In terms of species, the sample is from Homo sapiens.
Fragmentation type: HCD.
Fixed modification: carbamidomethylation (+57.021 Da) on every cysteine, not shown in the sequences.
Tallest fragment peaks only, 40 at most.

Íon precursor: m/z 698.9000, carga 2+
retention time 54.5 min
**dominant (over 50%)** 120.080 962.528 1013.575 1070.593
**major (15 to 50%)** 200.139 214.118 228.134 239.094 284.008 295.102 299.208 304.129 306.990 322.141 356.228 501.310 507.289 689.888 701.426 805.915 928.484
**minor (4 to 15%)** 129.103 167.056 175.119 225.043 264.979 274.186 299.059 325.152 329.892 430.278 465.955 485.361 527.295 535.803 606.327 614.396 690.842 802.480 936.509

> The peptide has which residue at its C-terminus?
Arginine, written R.

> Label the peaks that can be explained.
129.103 [a2], 175.119 [y1], 214.118 [b3], 228.134 [internal-GGL], 430.278 [y4], 501.310 [y5], 507.289 [y10^2], 527.295 [y11-NH3^2], 535.803 [y11^2], 614.396 [y6], 689.888 [precursor-H2O^2], 701.426 [y7], 802.480 [y8], 1013.575 [y10], 1070.593 [y11]

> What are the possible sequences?
1. VGGLGPNTSLAALAR [high]

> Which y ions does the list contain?
y1, y4, y5, y6, y7, y8, y10 and y11.

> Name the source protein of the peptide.
Putative RNA-binding protein 15B (RBM15B, Q8NDT2), residues 422 to 436.

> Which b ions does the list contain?
b3.

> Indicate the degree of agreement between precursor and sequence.
Calc. m/z 698.8990, error +1.5 ppm.